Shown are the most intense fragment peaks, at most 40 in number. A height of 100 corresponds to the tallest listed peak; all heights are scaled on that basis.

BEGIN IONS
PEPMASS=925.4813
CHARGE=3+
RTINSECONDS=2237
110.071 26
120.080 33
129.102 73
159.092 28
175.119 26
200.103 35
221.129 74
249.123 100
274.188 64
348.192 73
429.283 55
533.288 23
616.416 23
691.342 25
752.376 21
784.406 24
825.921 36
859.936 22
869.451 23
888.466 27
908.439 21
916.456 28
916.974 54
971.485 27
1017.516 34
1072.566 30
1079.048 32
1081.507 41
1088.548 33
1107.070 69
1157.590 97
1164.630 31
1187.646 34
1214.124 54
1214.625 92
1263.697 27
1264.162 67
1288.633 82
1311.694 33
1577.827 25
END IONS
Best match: TFVITGTLSHPRDYFEQLIASHGGK
How sure: weak
Runners-up: none close
Measured neutral mass: 2773.422 Da
Fragment assignments: 110.071 = H immonium; 120.080 = F immonium; 129.102 = y1-H2O+; 221.129 = a2+; 249.123 = b2+; 348.192 = b3+; 859.936 = b15-NH3++; 971.485 = y17++; 1107.070 = y20++; 1157.590 = y21++; 1214.124 = y22++; 1214.625 = y22++ isotope

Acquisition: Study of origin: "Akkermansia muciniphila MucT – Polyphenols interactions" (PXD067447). The sample material stems from Akkermansia muciniphila ATCC BAA-835. Recorded for this sample: strain: MucT (ATCC BAA-835); material: cells; medium: basal medium; treatment: vehicle control; time: 12 h. The proteins had been digested by trypsin. Spectra were acquired by HCD fragmentation; the instrument was Orbitrap Exploris 480.